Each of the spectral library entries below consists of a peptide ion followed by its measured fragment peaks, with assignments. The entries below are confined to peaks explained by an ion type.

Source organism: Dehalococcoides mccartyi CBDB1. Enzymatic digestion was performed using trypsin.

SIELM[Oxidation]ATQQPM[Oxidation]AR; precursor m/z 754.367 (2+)
173.128 : 33 "a2"
201.123 : 22 "b2"
261.127 : 10 "LM[Oxidation] internal"
330.167 : 38 "b3"
426.245 : 14 "y4-64"
443.250 : 13 "b4"
490.245 : 100 "y4"
533.248 : 11 "y9^2+"
589.788 : 10 "y10^2+"
590.290 : 11 "b5"
618.303 : 44 "y5"
746.362 : 27 "y6"
783.414 : 13 "y7-64"
847.408 : 45 "y7"
854.445 : 18 "y8-64"
918.447 : 61 "y8"
1001.484 : 18 "y9-64"
1065.485 : 52 "y9"
Chance of being right: 0.99

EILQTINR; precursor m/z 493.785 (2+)
175.119 : 10 "y1"
215.139 : 80 "a2"
225.123 : 14 "b2-18"
242.150 : 19 "LQ internal"
243.134 : 30 "b2"
272.135 : 5 "y2-17"
289.162 : 16 "y2"
307.175 : 11 "y5-18^2+"
316.179 : 3 "y5^2+"
338.208 : 10 "b3-18"
355.234 : 7 "ILQ internal"
363.716 : 9 "y6-18^2+"
364.213 : 9 "y6-17^2+"
372.721 : 5 "y6^2+"
402.246 : 17 "y3"
466.264 : 3 "b4-18"
486.266 : 3 "y4-17"
503.294 : 98 "y4"
567.315 : 4 "b5-18"
613.342 : 13 "y5-18"
614.327 : 26 "y5-17"
631.353 : 92 "y5"
727.413 : 6 "y6-17"
744.437 : 100 "y6"
857.522 : 3 "y7"
Chance of being right: 0.99

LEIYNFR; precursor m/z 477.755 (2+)
136.076 : 5 "imm Y"
215.139 : 48 "a2"
243.134 : 40 "b2"
322.188 : 4 "y2"
436.231 : 15 "y3"
599.294 : 49 "y4"
712.379 : 100 "y5"
823.411 : 5 "y6-18"
841.422 : 29 "y6"
Chance of being right: 0.99

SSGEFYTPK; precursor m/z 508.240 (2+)
120.081 : 9 "imm F"
129.102 : 10 "y1-18"
136.076 : 5 "imm Y"
147.077 : 38 "a2"
147.113 : 8 "y1"
157.061 : 8 "b2-18"
159.077 : 6 "GE-28 internal"
175.071 : 35 "b2"
187.071 : 10 "GE internal"
214.082 : 17 "b3-18"
244.166 : 55 "y2"
274.103 : 4 "SGE internal"
345.213 : 23 "y3"
361.135 : 5 "b4"
490.267 : 7 "y4-18"
499.235 : 10 "precursor-18^2+"
637.338 : 7 "y5-18"
655.345 : 51 "y5"
766.379 : 6 "y6-18"
784.390 : 14 "y6"
823.401 : 5 "y7-18"
841.411 : 100 "y7"
910.432 : 6 "y8-18"
928.440 : 14 "y8"
Chance of being right: 0.99